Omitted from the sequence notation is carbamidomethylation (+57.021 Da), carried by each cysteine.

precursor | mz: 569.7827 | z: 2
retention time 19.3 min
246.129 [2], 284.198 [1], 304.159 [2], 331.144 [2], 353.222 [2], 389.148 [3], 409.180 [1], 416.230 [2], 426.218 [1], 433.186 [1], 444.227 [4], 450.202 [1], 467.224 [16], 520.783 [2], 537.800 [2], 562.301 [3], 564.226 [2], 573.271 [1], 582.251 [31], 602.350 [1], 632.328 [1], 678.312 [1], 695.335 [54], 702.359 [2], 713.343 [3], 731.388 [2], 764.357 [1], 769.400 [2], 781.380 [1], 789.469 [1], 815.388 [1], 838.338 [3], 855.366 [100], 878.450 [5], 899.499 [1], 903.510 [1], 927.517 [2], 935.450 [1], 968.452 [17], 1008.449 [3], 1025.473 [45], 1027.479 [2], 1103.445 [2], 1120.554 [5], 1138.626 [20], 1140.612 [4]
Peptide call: LGICLDYER
Match confidence: almost certain, 99%
Could also be: n/a
Molecular formula: C49H79N13O16S; Calculated mass: 1137.5488 Da; Precursor error: +1.8 ppm; Cleavages seen: 7 of 8; Protein: Tripartite motif-containing protein 46 (Trim46, Q7TNM2); Protein positions: 691-699; Organism: Mus musculus
Peak labels:
b3: 284.198
y2: 304.159
internal GIC: 331.144
internal CLD: 389.148
a4: 416.230
b4-18: 426.218
b4: 444.227
y3-17: 450.202
y3: 467.224
y4: 582.251
y5-17: 678.312
y5: 695.335
y6-17: 838.338
y6: 855.366
y7: 968.452
y8-17: 1008.449
y8: 1025.473

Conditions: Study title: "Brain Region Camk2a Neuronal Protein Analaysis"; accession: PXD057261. The sample was prepared from Mus musculus. Sample details: extract: BONCAT-labelled protein enrichment (DBCO beads). Digestion enzyme: trypsin. The data come from timsTOF Pro.